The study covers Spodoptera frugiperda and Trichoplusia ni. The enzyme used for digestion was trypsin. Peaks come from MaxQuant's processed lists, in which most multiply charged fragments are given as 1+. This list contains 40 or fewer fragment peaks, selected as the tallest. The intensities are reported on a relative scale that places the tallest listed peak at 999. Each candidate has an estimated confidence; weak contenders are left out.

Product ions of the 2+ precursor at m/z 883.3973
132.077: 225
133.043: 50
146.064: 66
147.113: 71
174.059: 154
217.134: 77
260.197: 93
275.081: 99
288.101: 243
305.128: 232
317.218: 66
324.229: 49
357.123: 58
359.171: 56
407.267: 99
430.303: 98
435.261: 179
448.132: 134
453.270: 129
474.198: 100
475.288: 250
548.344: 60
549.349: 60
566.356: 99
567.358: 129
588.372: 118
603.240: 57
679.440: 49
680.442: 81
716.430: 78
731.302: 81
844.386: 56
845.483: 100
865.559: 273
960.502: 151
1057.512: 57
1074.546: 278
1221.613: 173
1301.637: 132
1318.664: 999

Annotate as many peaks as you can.
1318.664: y11, 1074.546: y9, 475.288: y4, 288.101: b2, 1221.613: y10, 174.059: b1, 960.502: y8, 448.132: b3, 1301.637: y11-NH3, 588.372: y5, 474.198: int. PFND, 275.081: int. NC[Carbamidomethyl], 260.197: y2, 731.302: int. PFNDEQ, 716.430: y6, 147.113: y1, 146.064: a1, 603.240: int. PFNDE, 1057.512: y9-NH3, 359.171: int. PFN, 133.043: C(cam) immonium

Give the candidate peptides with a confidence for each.
#1 [Acetyl]-MNC[Carbamidomethyl]PFNDEQLSQLK	secure

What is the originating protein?
STI1 domain-containing protein (LOC113497270, A0A7E5VWR0, Trichoplusia ni), residues 1 to 14.

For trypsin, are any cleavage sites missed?
No.

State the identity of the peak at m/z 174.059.
What appears at m/z 174.059 is b1, namely the first residue (M), charge 1+.